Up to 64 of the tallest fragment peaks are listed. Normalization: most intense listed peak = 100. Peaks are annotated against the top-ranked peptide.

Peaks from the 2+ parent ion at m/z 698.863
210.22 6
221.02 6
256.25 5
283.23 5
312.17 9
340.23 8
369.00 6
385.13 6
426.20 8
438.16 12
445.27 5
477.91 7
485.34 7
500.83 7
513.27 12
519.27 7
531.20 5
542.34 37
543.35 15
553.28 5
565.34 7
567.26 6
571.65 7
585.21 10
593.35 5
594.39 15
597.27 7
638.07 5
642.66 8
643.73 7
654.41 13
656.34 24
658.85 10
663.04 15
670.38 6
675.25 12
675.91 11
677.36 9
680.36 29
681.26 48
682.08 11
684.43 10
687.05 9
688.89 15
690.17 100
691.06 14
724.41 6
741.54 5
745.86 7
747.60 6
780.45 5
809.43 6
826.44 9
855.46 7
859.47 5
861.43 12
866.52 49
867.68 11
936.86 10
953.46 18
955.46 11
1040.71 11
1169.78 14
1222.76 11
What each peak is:
p-H2O²⁺	690.17
y8	866.52
y5	542.34
y6	656.34
y9	953.46
y5 iso1	543.35
y11	1169.78
b5-H2O	513.27
b12	1222.76
y8 iso1	867.68
y10	1040.71
y11²⁺	585.21
b3-NH3	340.23
b4-H2O	426.20
b8	855.46
b7-NH3	724.41
b2-H2O	210.22
y4	445.27
b7	741.54
b5	531.20
Suggested sequence: NIESSPLNPAQAR, 0.99
Cleavages seen: 8 of 12
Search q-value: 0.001
Neutral mass: 1395.711 Da
Cleavage: one end was not made by the enzyme
Order not shown by the fragments: N1-I2, P6-L7, A10-A12

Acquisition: enzyme=trypsin. How were the ions fragmented? By CID. Fragments were measured at unit resolution, so match them within 0.5 m/z.